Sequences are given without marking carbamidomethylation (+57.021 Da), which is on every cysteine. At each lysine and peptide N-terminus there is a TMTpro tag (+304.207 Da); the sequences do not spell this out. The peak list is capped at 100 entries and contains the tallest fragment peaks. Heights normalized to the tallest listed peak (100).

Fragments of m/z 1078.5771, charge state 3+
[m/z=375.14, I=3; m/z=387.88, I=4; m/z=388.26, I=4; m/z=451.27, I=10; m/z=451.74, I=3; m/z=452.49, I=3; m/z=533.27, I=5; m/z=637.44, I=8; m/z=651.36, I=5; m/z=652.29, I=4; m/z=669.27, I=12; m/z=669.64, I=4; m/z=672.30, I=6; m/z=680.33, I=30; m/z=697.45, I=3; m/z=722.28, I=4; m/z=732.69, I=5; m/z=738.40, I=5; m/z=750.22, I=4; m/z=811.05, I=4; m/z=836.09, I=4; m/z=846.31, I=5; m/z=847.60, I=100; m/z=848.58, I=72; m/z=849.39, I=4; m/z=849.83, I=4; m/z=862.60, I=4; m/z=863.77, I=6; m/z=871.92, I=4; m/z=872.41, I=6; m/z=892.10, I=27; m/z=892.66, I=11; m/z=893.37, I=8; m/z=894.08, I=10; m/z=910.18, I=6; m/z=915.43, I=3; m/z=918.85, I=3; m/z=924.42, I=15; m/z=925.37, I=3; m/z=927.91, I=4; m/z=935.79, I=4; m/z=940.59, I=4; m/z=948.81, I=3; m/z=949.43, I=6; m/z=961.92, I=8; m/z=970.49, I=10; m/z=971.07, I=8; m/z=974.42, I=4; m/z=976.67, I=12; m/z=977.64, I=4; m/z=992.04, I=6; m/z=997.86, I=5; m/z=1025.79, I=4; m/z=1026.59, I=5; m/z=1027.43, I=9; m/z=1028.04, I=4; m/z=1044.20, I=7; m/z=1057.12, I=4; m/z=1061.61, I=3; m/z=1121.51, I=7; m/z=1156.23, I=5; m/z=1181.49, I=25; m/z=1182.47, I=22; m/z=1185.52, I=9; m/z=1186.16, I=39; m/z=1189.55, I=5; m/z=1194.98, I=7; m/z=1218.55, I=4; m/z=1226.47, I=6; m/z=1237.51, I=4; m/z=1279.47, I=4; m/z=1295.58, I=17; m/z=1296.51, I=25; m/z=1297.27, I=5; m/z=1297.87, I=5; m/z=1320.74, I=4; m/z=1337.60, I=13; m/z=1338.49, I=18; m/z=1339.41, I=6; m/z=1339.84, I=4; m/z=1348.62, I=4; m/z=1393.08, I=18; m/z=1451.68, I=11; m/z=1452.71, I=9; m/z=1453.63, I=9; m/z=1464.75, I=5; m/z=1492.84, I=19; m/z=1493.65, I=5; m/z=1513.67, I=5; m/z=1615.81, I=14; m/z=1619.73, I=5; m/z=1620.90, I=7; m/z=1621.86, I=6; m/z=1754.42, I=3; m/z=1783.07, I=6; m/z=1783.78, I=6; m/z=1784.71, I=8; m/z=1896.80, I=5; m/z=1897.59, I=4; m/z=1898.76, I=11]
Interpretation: VFEPFTGVNPVQYNPYTEPLWK
Confidence: firm
Calculated monoisotopic mass: 3232.7094 Da
Share of listed intensity explained: 39%
Bond coverage: 12 of 21
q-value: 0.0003
Taxon: Mus musculus
Neutral mass: 3232.709 Da
Order not fixed by the main ion series: V1-E3, P4-F5, T6-V8, P10-V11, P15-T17, P19-L20
Peak identities:
mz,ion
847.60,y4
680.33,b3
892.10,b13 2+
1181.49,b8
1182.47,b8 isotope
1295.58,b9
924.42,b5
1337.60,y8
976.67,y5
669.27,y8 2+
1451.68,y9
970.49,y13 2+
451.27,y1
1452.71,y9 isotope
1185.52,b18-H2O 2+ or b18-NH3 2+
1027.43,y14 2+
637.44,y2
533.27,b2-H2O
1619.73,b12
1896.80,b14
871.92,y11 2+
977.64,y5 isotope
925.37,b5 isotope

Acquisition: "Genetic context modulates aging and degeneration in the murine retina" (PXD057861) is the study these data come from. Sampled organism(s): Mus musculus. Proteins were digested with trypsin. Acquisition details: instrument Orbitrap Eclipse, fragmentation CID. Fragments were measured at unit resolution, so match them within 0.5 m/z.